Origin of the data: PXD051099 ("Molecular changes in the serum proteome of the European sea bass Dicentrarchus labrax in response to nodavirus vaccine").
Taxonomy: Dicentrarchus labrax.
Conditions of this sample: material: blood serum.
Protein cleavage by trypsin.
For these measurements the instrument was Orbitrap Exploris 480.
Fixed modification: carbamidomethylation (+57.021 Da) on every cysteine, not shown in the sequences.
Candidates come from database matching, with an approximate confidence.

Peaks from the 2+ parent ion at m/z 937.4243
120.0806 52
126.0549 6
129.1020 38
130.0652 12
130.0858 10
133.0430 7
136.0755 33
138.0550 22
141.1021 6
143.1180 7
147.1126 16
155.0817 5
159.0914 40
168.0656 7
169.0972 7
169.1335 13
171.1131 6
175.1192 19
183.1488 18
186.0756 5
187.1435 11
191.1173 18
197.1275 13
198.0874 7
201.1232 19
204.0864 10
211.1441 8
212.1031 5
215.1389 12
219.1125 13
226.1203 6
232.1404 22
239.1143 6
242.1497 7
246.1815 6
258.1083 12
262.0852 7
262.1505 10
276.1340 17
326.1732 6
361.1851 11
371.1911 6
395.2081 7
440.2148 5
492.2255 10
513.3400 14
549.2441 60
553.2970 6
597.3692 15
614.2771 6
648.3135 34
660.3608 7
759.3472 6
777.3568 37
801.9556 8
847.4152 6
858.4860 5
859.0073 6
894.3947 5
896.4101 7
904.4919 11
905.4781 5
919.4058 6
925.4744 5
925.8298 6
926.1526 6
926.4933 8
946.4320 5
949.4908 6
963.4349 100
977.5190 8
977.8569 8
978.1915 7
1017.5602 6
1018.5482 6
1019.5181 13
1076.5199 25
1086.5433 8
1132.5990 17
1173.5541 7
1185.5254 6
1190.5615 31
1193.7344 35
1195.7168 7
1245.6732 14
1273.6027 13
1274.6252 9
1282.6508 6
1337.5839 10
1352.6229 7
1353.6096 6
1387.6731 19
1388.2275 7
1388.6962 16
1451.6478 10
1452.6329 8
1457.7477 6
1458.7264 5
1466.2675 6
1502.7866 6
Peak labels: {"y8": 963.4349, "y5": 549.2441, "imm(F)": 120.0806, "imm(W)": 159.0914, "y7": 777.3568, "y6": 648.3135, "y10": 1190.5615, "y9": 1076.5199, "y2": 232.1404, "y1": 175.1192, "a2": 191.1173, "b3": 276.1340, "y11-CH4SO": 1273.6027, "b2": 219.1125, "y3": 361.1851, "y12": 1451.6478, "y4": 492.2255, "int. NM[Oxidation]": 262.0852, "b8-CH4SO": 847.4152, "y7-H2O": 759.3472}
Candidate peptides:
1. AFGFNM[Oxidation]NIWEVGMEGR 99%
Formula: C83H120N22O24S2
Monoisotopic mass: 1872.8287 Da
Share of listed intensity explained: 41%
Backbone bonds with an ion: 13 of 15
Source protein: Vitellogenin domain-containing protein (pum2, A0A8C4GTF6)
Protein's organism: Dicentrarchus labrax
Neutral mass: 1872.834 Da
Residues the ladder does not order: A1-F2, N5-M6